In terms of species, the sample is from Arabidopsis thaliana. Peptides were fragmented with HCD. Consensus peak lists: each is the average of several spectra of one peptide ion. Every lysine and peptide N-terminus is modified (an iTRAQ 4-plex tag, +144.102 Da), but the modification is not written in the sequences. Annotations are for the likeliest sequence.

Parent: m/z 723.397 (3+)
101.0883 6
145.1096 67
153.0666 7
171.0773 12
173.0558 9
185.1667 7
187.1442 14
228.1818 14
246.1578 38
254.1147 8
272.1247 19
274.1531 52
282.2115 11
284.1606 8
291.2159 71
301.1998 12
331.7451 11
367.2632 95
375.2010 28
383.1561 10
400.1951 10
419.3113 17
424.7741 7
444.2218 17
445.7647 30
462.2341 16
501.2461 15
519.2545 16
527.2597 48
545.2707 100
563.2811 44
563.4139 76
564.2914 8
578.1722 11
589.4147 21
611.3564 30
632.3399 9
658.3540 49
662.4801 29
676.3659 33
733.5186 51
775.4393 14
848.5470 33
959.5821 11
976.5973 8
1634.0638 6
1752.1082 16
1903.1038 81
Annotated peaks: 545.2707 -> b4-H2O | 367.2632 -> y4^2 | 563.4139 -> y2 | 291.2159 -> y1 | 145.1096 -> cleaved tag | 274.1531 -> b1 | 733.5186 -> y4 | 658.3540 -> b5-H2O | 563.2811 -> b4 | 246.1578 -> a1 | 848.5470 -> y5 | 676.3659 -> b5 | 611.3564 -> y9^2 | 662.4801 -> y3 | 375.2010 -> b2 | 272.1247 -> VGD internal | 444.2218 -> b3-H2O | 462.2341 -> b3 | 775.4393 -> b6 | 959.5821 -> y6-NH3 | 331.7451 -> y3^2 | 282.2115 -> y2^2 | 173.0558 -> GD internal | 564.2914 -> b4 M+1 | 976.5973 -> y6 | 424.7741 -> y5^2
ID: ETSTIVGDGSTQDAVKK [0.99]
Modified residues: only the fixed ones; Calculated monoisotopic mass: 2167.1698 Da; Intensity explained: 71%; Cleavages seen: 13 of 16